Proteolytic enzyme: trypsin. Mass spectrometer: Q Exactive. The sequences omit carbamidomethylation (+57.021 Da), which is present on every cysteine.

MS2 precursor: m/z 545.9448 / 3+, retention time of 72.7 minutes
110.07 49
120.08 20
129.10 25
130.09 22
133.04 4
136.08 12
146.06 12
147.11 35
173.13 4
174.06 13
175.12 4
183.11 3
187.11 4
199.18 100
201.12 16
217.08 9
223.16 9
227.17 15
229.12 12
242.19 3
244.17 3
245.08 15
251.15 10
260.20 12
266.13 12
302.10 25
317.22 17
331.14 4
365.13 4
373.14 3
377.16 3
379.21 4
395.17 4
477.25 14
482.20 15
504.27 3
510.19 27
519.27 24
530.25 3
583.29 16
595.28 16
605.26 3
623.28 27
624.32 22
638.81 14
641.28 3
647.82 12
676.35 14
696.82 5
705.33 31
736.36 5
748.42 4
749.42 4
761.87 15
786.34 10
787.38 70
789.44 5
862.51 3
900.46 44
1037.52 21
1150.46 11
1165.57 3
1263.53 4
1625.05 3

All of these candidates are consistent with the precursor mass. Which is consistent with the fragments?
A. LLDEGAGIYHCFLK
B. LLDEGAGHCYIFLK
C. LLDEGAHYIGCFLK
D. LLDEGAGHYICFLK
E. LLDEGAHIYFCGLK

Answer: E, LLDEGAHIYFCGLK.

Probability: 99%
Peak labels: 147.11 -> y1+; 260.20 -> y2+; 317.22 -> y3+; 477.25 -> y4+; 624.32 -> y5+; 787.38 -> y6+; 900.46 -> y7+; 1037.52 -> y8+; 519.27 -> y8++; 1165.57 -> y10+; 583.29 -> y10++; 647.82 -> y11++; 705.33 -> y12++; 761.87 -> y13++; 227.17 -> b2+; 736.36 -> b7+; 129.10 -> y1-H2O+; 130.09 -> y1-NH3+; 242.19 -> y2-H2O+; 638.81 -> y11-H2O++; 696.82 -> y12-NH3++; 199.18 -> a2+; 201.12 -> internal LD-CO; 217.08 -> internal DE-CO; 223.16 -> internal HI-CO; 229.12 -> internal LD; 245.08 -> internal DE; 251.15 -> internal HI; 266.13 -> internal GAH; 302.10 -> internal DEG; 331.14 -> internal CGL; 365.13 -> internal FCG; 373.14 -> internal DEGA; 379.21 -> internal GAHI; 395.17 -> internal EGAH; 110.07 -> imm. H; 120.08 -> imm. F; 133.04 -> imm. C(cam); 136.08 -> imm. Y